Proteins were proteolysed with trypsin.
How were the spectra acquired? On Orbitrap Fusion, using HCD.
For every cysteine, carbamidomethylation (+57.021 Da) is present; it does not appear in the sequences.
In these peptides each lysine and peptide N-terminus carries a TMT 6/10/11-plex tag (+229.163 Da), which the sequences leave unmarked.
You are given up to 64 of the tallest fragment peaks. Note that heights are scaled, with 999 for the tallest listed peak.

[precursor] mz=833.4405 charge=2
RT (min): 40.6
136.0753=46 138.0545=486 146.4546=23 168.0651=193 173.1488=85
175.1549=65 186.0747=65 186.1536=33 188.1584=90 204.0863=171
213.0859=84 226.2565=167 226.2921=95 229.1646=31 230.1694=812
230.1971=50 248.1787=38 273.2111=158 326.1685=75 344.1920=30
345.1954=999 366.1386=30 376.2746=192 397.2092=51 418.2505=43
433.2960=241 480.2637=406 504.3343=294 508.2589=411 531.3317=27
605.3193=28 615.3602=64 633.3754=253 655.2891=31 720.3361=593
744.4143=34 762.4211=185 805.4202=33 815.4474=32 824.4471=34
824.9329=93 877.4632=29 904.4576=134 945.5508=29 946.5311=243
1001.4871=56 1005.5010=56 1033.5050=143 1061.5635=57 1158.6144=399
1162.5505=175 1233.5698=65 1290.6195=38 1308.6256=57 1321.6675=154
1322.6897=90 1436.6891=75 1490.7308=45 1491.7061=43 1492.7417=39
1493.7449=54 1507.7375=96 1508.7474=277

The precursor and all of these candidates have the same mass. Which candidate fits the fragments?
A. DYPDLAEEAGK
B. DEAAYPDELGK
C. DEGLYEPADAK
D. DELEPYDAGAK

Answer: A

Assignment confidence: very strong, 99%
Annotated peaks:
345.1954 → b1
230.1694 → intact tag
720.3361 → b4
508.2589 → b2
480.2637 → a2
1158.6144 → y9
504.3343 → y3
633.3754 → y4
946.5311 → y7
433.2960 → y2
376.2746 → y1
762.4211 → y5
1162.5505 → b8
1321.6675 → y10
1033.5050 → b7
904.4576 → b6
824.9329 → precursor-NH3++
213.0859 → int PD
326.1685 → int PDL
1233.5698 → b9
615.3602 → y4-H2O
1061.5635 → y8
1005.5010 → a7
397.2092 → int PDLA
136.0753 → Y immonium
1290.6195 → b10
824.4471 → precursor-H2O++
744.4143 → y5-H2O
815.4474 → y6-H2O
655.2891 → int PDLAEE
605.3193 → b3